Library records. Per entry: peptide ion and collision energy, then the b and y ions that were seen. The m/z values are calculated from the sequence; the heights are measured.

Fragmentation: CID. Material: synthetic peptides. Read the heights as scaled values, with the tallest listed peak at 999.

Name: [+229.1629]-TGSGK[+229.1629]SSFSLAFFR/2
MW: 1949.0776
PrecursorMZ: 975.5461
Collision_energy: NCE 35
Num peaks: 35
322.187 45 y2
331.218 45 b1
388.239 45 b2
469.256 204 y3
475.271 204 b3
531.274 68 y9++
532.293 159 b4
540.293 136 y4
605.845 136 b8++
649.361 409 b9++
653.377 114 y5
705.903 500 b10++
709.903 45 y10++
738.414 159 y11++
740.409 363 y6
741.422 999 b11++
781.930 227 y12++
810.441 613 y13++
814.956 772 b12++
887.477 522 y7
888.490 976 b13++
889.551 795 b5
976.583 45 b6
1061.542 409 y9
1063.615 136 b7
1210.683 136 b8
1297.715 272 b9
1410.799 250 b10
1418.799 68 y10
1475.821 227 y11
1481.836 272 b11
1562.853 136 y12
1619.874 500 y13
1628.905 227 b12
1775.973 613 b13

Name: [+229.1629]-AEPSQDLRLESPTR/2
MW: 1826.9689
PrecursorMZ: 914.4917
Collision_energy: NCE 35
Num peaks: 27
301.207 50 b1
373.219 30 y3
430.250 300 b2
460.251 400 y4
486.285 70 y8++
563.806 10 b8++
589.294 30 y5
614.335 20 b4
620.348 10 b9++
684.870 50 b10++
699.870 809 y12++
702.378 120 y6
728.386 30 b11++
742.393 70 b5
764.392 50 y13++
827.436 80 b13++
857.420 999 b6
858.479 230 y7
970.504 40 b7
971.563 579 y8
1086.590 30 y9
1126.605 50 b8
1239.689 30 b9
1368.732 519 b10
1398.734 180 y12
1455.764 30 b11
1653.865 50 b13

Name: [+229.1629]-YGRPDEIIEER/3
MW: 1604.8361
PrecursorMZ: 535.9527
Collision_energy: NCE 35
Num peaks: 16
175.119 60 y1
304.162 340 y2
393.234 10 b1
409.722 559 b5++
433.204 20 y3
450.255 20 b2
474.243 100 b6++
500.751 30 y8++
546.288 40 y4
587.327 140 b8++
607.312 10 y10++
651.848 999 b9++
659.372 60 y5
716.370 250 b10++
788.415 160 y6
1000.495 30 y8

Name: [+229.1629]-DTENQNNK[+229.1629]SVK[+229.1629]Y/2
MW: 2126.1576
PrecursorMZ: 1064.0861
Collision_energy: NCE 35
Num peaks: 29
345.197 40 b1
446.245 20 b2
539.339 150 y2
575.287 60 b3
638.407 50 y3
655.895 10 y7++
689.330 50 b4
701.870 30 b8++
719.925 20 y8++
725.440 110 y4
745.386 50 b9++
776.946 180 y9++
794.920 60 b10++
817.389 60 b5
841.467 10 y10++
891.991 999 y11++
931.432 50 b6
973.549 549 b11++
1045.475 180 b7
1082.697 50 y5
1196.740 70 y6
1310.783 80 y7
1402.733 100 b8
1438.842 30 y8
1489.765 40 b9
1552.885 50 y9
1588.833 90 b10
1681.927 20 y10
1782.975 70 y11